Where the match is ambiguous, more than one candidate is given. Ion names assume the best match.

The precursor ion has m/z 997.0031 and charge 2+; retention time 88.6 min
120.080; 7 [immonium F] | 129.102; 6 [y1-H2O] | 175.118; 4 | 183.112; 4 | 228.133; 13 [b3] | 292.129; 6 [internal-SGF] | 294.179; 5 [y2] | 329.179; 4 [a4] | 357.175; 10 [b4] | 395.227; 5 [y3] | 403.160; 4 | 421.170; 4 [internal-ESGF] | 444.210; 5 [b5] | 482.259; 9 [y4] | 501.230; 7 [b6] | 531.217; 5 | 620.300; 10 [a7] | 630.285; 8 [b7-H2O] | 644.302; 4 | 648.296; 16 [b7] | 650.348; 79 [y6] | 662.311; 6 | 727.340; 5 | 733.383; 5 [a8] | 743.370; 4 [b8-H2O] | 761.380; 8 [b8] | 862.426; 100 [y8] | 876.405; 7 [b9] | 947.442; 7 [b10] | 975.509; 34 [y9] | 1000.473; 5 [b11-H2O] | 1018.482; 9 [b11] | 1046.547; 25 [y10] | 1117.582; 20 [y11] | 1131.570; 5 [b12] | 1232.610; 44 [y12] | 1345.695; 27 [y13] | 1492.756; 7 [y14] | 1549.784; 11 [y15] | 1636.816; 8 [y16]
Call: AGVESGFIDAALPDPASTFK
Confidence: almost certain
Molecular formula: C90H137N21O30 | Theoretical neutral mass: 1991.9840 Da | Precursor error: +3.8 ppm | Explained intensity: 94% | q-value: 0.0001 | Neutral mass: 1991.992 Da | Order not fixed by the main ion series: A1-V3, P13-D14, P15-A16, F19-K20

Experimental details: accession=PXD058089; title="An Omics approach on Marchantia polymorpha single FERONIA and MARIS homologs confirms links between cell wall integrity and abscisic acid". In terms of species, the sample is from Marchantia polymorpha. Experimental condition: run type: fraction series; material: thallus with rhizoids; pooled conditions: Tak-1, Tak-2, Mpfer-1, Mpmri-1; extract: strong cation exchange fractionation; fraction: SCX fraction 5. Digestion was done with trypsin. Fragmentation by HCD; spectra measured on Q Exactive Plus.